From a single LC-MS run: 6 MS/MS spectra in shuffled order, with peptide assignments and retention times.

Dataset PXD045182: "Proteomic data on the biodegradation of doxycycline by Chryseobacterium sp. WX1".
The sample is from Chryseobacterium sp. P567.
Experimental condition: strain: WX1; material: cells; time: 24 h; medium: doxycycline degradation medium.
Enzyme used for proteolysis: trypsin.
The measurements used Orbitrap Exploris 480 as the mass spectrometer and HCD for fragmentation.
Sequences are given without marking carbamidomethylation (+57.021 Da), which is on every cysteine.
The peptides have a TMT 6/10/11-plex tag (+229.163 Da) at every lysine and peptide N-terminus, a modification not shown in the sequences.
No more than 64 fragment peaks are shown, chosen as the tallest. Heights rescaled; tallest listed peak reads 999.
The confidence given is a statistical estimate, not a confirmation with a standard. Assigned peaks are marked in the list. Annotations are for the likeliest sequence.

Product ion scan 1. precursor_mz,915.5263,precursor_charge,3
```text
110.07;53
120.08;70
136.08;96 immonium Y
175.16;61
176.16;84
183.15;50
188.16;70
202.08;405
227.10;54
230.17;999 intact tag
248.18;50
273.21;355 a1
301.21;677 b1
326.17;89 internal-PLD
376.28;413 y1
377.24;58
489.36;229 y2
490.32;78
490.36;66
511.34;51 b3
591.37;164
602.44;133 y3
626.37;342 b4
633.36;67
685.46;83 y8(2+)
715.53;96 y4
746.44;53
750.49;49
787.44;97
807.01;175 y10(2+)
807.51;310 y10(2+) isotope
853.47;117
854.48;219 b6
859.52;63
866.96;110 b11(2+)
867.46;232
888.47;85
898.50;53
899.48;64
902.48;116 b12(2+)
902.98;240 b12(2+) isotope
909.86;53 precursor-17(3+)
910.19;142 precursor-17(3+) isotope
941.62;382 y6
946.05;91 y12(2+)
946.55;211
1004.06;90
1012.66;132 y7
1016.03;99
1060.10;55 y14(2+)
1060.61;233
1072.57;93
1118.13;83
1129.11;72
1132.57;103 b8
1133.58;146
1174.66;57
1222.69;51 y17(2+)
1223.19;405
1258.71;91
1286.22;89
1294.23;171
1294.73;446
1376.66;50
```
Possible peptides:
* APLDIDYDNEKAPEILLK: 99%
Elution time: 40.3 minutes

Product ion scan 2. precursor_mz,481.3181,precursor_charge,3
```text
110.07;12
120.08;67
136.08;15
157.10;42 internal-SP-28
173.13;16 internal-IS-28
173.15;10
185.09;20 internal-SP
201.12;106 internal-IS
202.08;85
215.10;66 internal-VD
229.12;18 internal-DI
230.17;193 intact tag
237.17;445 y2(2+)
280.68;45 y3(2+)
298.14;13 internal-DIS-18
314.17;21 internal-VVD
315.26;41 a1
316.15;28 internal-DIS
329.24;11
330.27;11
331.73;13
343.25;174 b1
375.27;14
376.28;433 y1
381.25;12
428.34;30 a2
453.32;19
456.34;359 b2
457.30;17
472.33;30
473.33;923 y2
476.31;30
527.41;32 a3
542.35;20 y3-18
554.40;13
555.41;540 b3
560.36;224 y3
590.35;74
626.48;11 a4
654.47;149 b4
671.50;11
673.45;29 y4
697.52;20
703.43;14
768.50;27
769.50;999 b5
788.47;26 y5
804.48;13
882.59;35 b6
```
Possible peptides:
* LIVVDISPK: 99%
Elution time: 39.5 minutes

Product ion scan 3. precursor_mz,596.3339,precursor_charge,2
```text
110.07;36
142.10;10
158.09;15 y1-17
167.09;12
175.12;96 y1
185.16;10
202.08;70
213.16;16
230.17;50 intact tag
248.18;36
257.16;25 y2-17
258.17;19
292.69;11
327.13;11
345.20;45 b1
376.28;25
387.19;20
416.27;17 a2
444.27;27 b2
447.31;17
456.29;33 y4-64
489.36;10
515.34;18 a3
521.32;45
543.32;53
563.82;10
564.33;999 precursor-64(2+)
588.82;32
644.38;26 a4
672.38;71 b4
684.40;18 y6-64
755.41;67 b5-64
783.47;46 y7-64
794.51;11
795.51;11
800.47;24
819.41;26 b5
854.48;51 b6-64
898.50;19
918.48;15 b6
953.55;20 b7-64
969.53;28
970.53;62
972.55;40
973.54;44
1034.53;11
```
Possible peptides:
* DVVEM(+15.99)VVR: 99%
Elution time: 25.0 minutes

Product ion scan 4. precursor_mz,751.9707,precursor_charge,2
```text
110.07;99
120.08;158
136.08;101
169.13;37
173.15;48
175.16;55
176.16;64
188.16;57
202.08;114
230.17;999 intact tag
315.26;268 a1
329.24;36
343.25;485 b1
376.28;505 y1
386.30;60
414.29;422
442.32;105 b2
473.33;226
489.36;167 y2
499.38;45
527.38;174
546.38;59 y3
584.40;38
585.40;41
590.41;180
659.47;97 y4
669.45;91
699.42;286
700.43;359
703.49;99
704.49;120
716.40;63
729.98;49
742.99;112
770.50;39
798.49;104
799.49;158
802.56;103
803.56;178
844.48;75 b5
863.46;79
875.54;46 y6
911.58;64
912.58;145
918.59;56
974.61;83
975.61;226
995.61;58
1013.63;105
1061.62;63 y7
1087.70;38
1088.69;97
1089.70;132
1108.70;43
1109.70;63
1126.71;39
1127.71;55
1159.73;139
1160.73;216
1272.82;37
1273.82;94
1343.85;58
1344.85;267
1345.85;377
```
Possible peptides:
* IVWTDLGIK: 99%
Looks chimeric with: LAIGDVLTIK/2 at m/z 750.99, with 414.29 is b2; 527.38 is b3; 584.40 is b4; 590.41 is y3; 699.42 is b5; 703.49 is y4; 798.49 is b6; 802.56 is y5; 911.58 is b7; 974.61 is y7; 1087.70 is y8
Elution time: 42.0 minutes

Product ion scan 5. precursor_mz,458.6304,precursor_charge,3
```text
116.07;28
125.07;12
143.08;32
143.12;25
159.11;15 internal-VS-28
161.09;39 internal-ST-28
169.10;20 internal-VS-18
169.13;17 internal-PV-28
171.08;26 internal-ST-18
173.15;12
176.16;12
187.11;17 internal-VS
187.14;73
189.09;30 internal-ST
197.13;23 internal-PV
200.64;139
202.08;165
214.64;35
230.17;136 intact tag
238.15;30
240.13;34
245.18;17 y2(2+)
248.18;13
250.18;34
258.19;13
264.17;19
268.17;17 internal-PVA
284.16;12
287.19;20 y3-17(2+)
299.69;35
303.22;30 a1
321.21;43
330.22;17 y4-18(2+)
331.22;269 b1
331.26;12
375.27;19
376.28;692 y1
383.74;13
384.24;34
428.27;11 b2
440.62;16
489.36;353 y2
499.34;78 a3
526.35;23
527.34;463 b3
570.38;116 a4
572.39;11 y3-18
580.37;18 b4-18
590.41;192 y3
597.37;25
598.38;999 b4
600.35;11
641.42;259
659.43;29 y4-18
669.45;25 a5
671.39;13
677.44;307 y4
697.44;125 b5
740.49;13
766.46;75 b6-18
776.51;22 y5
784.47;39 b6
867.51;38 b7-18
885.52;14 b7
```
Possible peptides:
* TPVAVSTIK: 99%
Elution time: 28.5 minutes

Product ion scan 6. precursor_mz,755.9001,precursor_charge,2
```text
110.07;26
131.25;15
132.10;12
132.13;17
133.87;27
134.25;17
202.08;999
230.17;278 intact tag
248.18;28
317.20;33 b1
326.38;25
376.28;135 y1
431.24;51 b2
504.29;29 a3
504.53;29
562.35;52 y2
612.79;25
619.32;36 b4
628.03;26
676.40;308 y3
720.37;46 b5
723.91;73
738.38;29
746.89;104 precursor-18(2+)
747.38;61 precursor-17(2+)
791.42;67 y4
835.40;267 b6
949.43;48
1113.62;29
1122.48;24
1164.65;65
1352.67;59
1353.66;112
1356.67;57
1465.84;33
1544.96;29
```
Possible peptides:
* SNTSTDNWK: 99%
Elution time: 19.5 minutes